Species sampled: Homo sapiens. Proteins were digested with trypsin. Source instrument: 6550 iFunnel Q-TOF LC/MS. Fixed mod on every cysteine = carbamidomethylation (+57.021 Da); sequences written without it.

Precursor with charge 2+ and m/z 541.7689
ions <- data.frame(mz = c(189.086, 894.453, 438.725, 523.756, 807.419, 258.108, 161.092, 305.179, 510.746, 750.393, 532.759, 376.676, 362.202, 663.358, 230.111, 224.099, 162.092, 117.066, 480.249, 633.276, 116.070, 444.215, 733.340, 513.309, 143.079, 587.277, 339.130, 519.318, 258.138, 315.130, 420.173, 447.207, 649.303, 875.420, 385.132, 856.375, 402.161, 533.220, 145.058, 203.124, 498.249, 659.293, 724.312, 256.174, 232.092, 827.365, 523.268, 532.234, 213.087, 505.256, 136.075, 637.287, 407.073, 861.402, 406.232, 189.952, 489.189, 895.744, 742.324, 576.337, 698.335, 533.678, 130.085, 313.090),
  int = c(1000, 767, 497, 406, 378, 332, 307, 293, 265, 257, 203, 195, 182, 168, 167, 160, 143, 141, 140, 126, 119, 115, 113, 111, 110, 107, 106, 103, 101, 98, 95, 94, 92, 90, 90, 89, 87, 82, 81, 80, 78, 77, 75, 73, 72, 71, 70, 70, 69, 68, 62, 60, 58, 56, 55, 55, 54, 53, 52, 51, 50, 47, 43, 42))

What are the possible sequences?
1. STSGSSGLTTGK, secure, 99%

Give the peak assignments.
y(3) at 305.179 | y(4) at 406.232 | y(5) at 519.318 | y(6) at 576.337 | y(7) at 663.358 | y(8) at 750.393 | y(9) at 807.419 | y(10) at 894.453 | y(11)++ at 498.249 | b(2) at 189.086 | b(5) at 420.173 | y(1)-NH3 at 130.085 | y(10)-H2O++ at 438.725 | b(3)-H2O at 258.108 | b(4)-H2O at 315.130 | b(5)-H2O at 402.161 | b(6)-H2O at 489.189 | b(8)-H2O at 659.293 | b(10)-H2O at 861.402 | a(2) at 161.092 | precursor-H2O++ at 532.759 | int. SGS at 232.092

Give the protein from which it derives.
MICOS complex subunit MIC60 (IMMT, Q16891), residues 34 to 45.

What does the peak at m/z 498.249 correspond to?
What appears at m/z 498.249 is y(11)++, namely the last 11 residues (TSGSSGLTTGK), charge 2+.

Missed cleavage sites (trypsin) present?
Zero.